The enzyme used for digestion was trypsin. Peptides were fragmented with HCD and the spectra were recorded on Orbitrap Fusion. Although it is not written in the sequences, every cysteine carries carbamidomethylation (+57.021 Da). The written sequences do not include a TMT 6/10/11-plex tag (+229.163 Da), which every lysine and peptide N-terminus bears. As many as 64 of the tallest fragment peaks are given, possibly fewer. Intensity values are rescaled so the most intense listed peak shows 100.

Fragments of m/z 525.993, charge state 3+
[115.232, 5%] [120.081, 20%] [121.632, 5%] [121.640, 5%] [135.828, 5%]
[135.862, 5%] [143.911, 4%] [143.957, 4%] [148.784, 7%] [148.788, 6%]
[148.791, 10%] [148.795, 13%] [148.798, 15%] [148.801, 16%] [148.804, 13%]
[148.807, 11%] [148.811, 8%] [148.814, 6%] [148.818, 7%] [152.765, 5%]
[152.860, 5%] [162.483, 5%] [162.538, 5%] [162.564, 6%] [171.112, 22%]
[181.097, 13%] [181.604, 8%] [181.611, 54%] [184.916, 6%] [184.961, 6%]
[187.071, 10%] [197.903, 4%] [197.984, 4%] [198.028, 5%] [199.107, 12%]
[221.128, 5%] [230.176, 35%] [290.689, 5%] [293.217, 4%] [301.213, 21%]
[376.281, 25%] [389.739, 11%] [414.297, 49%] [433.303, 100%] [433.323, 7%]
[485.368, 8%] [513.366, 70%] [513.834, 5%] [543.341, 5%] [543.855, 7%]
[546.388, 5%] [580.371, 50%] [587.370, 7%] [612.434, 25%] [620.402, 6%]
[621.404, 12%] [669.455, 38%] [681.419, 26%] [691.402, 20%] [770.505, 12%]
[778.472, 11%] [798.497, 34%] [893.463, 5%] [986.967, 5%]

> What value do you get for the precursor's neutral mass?
A neutral mass of 1574.957 Da follows from (m/z − 1.00728) × 3.

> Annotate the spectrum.
376.281 [y1 +K], 433.303 [y2 +G], 580.371 [y3 +F], 290.689 [y3 2+], 681.419 [y4 +T], 778.472 [y5 +P], 389.739 [y5 2+], 301.213 [b1 +A], 414.297 [b2 +L], 513.366 [b3 +V], 612.434 [b4 +V], 669.455 [b5 +G], 798.497 [b6 +E], 485.368 [a3], 770.505 [a6], 187.071 [int(GE)], 120.081 [immonium F]

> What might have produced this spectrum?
{"ALVVGEPTFGK": 0.99}

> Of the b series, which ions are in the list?
b1, b2, b3, b4, b5 and b6.

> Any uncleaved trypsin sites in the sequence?
Zero missed sites.

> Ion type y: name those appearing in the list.
y1, y2, y3, y4 and y5.